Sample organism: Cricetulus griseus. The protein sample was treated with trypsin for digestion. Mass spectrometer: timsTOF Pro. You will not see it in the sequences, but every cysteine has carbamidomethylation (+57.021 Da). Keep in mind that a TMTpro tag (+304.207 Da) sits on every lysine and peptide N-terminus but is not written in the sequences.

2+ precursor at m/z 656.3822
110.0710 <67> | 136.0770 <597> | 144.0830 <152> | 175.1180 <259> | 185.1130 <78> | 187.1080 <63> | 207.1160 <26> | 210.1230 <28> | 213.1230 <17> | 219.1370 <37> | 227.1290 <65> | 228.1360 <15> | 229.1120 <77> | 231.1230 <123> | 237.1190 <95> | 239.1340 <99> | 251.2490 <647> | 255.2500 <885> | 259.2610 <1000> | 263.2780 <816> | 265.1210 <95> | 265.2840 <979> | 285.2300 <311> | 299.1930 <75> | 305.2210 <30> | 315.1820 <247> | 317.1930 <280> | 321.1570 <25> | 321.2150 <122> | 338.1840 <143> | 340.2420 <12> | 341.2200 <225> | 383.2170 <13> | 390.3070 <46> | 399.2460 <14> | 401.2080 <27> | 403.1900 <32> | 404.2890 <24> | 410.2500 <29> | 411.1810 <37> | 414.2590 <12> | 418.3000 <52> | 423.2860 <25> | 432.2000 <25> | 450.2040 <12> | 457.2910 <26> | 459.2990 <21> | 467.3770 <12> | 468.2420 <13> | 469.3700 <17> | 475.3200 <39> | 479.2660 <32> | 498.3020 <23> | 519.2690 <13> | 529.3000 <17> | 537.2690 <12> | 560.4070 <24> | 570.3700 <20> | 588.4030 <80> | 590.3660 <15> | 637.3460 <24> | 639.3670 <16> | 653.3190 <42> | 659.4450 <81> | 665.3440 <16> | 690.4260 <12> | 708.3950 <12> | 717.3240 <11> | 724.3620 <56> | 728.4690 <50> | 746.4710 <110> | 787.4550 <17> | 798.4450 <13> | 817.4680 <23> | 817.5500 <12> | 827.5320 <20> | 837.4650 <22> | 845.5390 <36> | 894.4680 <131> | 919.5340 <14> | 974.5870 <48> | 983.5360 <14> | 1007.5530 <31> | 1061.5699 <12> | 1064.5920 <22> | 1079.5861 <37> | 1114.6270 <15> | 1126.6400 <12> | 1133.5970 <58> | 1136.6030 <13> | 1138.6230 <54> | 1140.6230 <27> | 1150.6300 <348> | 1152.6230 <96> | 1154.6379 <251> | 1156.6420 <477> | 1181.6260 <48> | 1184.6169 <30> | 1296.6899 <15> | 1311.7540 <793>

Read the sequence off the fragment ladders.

With a charge of 2+, the precursor at m/z 656.3822 amounts to 1310.750 Da as a neutral molecule.

Start at 19.018 (water plus a proton) and follow the y series from the C-terminus:
y1 175.1180: +156.1002 = R
y2 338.1840: +163.0660 = Y
y? 653.3190: +315.1350 = a gap that could be E + W
y? 724.3620: +71.0430 = A
y? 894.4680: +170.1060 = a gap that could be A + V, or G + L/I
Interval from the last y ion to the full peptide (MH+): 417.29 = L/I with the terminal +304.21

The b ions, taken from the N-terminus, build up from a proton (1.007):
b1 418.3000: +417.2927 = L/I with the terminal +304.21
b2 475.3200: +57.0200 = G
b3 588.4030: +113.0830 = L/I
b4 659.4450: +71.0420 = A
b5 746.4710: +87.0260 = S
b6 845.5390: +99.0680 = V
b7 974.5870: +129.0480 = E
Spacing between the final b ion and MH+ minus water: 319.16 = a gap that could be R + Y

This spectrum was matched to LGLASVEYR, which has a computed mass of 1310.752 Da. The ladders do not distinguish L from I.

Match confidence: 99%
Identified fragments: 1311.7540 is p, 136.0770 is Y immonium, 175.1180 is y1, 338.1840 is y2, 894.4680 is y8, 746.4710 is b5, 659.4450 is b4, 588.4030 is b3, 724.3620 is y6, 418.3000 is b1, 728.4690 is b5-H2O, 974.5870 is b7, 390.3070 is a1, 653.3190 is y5, 475.3200 is b2, 845.5390 is b6, 321.1570 is y2-NH3, 560.4070 is a3, 827.5320 is b6-H2O, 450.2040 is y3-NH3, 817.5500 is a6